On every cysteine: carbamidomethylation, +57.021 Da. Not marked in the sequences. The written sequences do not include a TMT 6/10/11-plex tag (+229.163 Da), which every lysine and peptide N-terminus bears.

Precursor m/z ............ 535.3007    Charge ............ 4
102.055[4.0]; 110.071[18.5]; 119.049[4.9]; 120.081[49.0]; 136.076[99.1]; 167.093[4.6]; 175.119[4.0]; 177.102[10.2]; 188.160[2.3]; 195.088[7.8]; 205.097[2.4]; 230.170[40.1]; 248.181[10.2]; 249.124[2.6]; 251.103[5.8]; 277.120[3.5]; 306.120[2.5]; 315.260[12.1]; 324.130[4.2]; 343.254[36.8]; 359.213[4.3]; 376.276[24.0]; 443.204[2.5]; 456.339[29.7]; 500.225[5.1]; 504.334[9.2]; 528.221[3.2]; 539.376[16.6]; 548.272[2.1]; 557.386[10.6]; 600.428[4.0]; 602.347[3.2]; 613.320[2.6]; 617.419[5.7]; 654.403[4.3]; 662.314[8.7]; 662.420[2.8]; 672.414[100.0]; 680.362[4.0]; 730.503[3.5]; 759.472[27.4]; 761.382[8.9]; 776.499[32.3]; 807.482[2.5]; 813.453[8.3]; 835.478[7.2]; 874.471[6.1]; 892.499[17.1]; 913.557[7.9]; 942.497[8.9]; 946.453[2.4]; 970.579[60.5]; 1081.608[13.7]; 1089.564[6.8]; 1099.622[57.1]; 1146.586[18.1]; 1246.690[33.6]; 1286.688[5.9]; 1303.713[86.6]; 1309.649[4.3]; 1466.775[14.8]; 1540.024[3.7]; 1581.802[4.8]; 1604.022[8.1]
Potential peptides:
1) ILTDYGFEGHPFRK [99%]
Modified residues: only the fixed ones
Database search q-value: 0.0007
Source protein: NADH dehydrogenase [ubiquinone] iron-sulfur protein 3, mitochondrial (NDUFS3, O75489)
Residues: 187-200
Measured neutral mass: 2137.174 Da
Residues the ladder does not order: P11-R13
Fragment ions:
102.055	imm E
110.071	imm H
120.081	imm F
136.076	imm Y
167.093	int. GH-CO
177.102	int. GF-CO
195.088	int. GH
205.097	int. GF
230.170	cleaved tag
249.124	int. FE-CO
277.120	int. FE
306.120	int. EGH-H2O
315.260	a1
324.130	int. EGH
343.254	b1
376.276	y1
456.339	b2
539.376	b3-H2O
557.386	b3
654.403	b4-H2O
662.420	y3-NH3
672.414	b4
759.472	y4-NH3
776.499	y4
807.482	a5
835.478	b5
892.499	b6
913.557	y5
970.579	y6
1081.608	y7-H2O
1099.622	y7
1246.690	y8
1286.688	y9-NH3
1303.713	y9
1466.775	y10
1581.802	y11

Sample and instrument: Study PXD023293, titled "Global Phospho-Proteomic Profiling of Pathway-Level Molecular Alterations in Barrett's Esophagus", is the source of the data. The sample under study is from Homo sapiens. The sample: material: esophageal biopsy; multiplexed: Barrett's esophagus, paired adjacent normal and non-Barrett's control biopsies. The sample was digested using trypsin. Instrument | Q Exactive HF-X. The peak lists were processed by MaxQuant, which moves fragments of known charge to their 1+ m/z.